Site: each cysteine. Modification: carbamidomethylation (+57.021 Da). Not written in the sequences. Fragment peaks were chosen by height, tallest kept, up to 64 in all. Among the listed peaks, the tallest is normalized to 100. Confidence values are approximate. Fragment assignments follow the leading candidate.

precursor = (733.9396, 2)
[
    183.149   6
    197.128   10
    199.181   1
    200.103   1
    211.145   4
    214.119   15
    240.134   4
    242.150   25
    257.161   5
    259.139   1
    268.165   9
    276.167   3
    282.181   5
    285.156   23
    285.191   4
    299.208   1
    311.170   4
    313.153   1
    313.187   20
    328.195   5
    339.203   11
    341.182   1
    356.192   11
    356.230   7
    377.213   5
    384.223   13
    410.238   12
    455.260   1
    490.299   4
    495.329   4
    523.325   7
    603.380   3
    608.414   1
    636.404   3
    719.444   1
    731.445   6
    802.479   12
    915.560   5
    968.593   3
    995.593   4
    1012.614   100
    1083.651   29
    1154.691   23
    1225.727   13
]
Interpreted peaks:
- y(2) +TR, 276.167
- y(3) +T, 377.213
- y(4) +L, 490.299
- y(5) +L, 603.380
- y(6) +Q, 731.445
- y(7) +A, 802.479
- y(8) +L, 915.560
- y(9) +P, 1012.614
- y(10) +A, 1083.651
- y(11) +A, 1154.691
- y(12) +A, 1225.727
- b(3) +AAV, 242.150
- b(4) +A, 313.187
- b(5) +A, 384.223
- b(6) +A, 455.260
- y(2)-NH3, 259.139
- y(9)-NH3, 995.593
- a(4), 285.191
- a(5), 356.230
- int(PL-CO), 183.149
- int(AQ), 200.103
- int(PL), 211.145
- int(AAA), 214.119
- int(AAP), 240.134
- int(APL), 282.181
- int(AAAP), 311.170
- int(PLAQ), 410.238
- int(PLAQL), 523.325
- int(PLAQLL), 636.404
Proposed sequence: AAVAAAPLAQLLTTR
Confidence: firm
Alternatives: n/a
Mods: none | Error: +2.0 ppm | Bond coverage: 11 of 14 | Source protein: Nuclear transmembrane protein (LMXM_34_0840, E9B5W4) | Species: Leishmania mexicana | Measured neutral mass: 1465.865 Da | Residues the ladder does not order: A1-V3, T14-R15

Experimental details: Material from Leishmania mexicana MHOM/GT/2001/U1103 was analysed. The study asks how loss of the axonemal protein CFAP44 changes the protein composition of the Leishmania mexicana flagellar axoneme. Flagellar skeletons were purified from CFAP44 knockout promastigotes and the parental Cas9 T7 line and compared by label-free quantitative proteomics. Experimental condition: strain: MHOM/GT/2001/U1103 Cas9 T7; material: flagellar skeletons (axonemes) of promastigotes; genotype: parental (Cas9 T7); extract: detergent- and salt-insoluble flagellar skeleton fraction. Protease: trypsin. Tandem mass spectra were obtained on Q Exactive by means of HCD fragmentation.